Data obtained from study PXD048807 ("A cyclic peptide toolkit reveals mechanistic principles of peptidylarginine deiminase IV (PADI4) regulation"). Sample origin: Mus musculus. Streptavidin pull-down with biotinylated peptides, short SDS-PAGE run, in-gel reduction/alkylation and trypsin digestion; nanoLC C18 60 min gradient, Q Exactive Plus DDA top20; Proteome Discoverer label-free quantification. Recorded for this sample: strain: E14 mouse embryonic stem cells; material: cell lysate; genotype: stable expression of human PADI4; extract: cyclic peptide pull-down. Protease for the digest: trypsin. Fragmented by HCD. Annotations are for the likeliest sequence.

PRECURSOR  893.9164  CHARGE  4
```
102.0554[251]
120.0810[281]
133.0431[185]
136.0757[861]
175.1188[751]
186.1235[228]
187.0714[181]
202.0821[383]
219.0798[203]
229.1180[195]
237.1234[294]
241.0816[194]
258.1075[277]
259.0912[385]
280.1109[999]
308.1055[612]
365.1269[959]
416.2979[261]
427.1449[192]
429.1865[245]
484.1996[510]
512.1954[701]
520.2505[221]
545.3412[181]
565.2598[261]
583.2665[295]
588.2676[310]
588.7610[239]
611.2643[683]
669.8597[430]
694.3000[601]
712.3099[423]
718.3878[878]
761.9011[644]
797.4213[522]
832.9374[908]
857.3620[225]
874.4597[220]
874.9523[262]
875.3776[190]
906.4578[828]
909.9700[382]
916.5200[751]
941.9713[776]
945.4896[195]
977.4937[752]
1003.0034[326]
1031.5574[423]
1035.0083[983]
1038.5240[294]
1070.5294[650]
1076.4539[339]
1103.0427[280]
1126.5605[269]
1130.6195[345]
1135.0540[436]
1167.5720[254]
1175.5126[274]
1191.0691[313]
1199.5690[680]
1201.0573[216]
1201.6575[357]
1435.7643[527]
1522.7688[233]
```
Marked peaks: 175.1188 [y1]; 416.2979 [y3]; 545.3412 [y4]; 916.5200 [y8]; 1031.5574 [y9]; 1130.6195 [y10]; 1201.6575 [y11]; 669.8597 [y12 2+]; 1435.7643 [y13]; 718.3878 [y13 2+]; 761.9011 [y14 2+]; 797.4213 [y15 2+]; 832.9374 [y16 2+]; 906.4578 [y17 2+]; 941.9713 [y18 2+]; 977.4937 [y19 2+]; 1035.0083 [y20 2+]; 1070.5294 [y21 2+]; 1135.0540 [y22 2+]; 1199.5690 [y23 2+]; 308.1055 [b2]; 365.1269 [b3]; 512.1954 [b4]; 611.2643 [b5]; 712.3099 [b6]; 875.3776 [b7]; 1076.4539 [b9]; 1175.5126 [b10]; 874.4597 [y17-CH4SO 2+]; 909.9700 [y18-CH4SO 2+]; 945.4896 [y19-CH4SO 2+]; 1003.0034 [y20-CH4SO 2+]; 1038.5240 [y21-CH4SO 2+]; 1103.0427 [y22-CH4SO 2+]; 1167.5720 [y23-CH4SO 2+]; 1191.0691 [y23-NH3 2+]; 694.3000 [b6-H2O]; 857.3620 [b7-H2O]; 133.0431 [a1]; 280.1109 [a2]; 484.1996 [a4]; 583.2665 [a5]; 187.0714 [int. AD]; 202.0821 [int. SN]; 219.0798 [int. AM[Oxidation]]; 229.1180 [int. VE]; 241.0816 [int. EE-H2O]; 258.1075 [int. ADA]; 259.0912 [int. EE]; 520.2505 [int. PHAVD]; 102.0554 [Imm-E]; 120.0810 [Imm-F]; 136.0757 [Imm-Y]
Likeliest peptide: C[Carbamidomethyl]FGFVTYSNVEEADAAM[Oxidation]AASPHAVDGNTVELKR (high)
Modifications: carbamidomethylation on C1 and oxidation on M17; Calculated mass: 3571.6348 Da; Share of listed intensity explained: 90%; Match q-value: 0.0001; Protein match: Heterogeneous nuclear ribonucleoprotein A0 (Hnrnpa0, Q9CX86); Location: 49-81; Organism: Mus musculus; Residues whose order the peaks leave open: C1-F2, S8-N9, G26-V29, L31-K32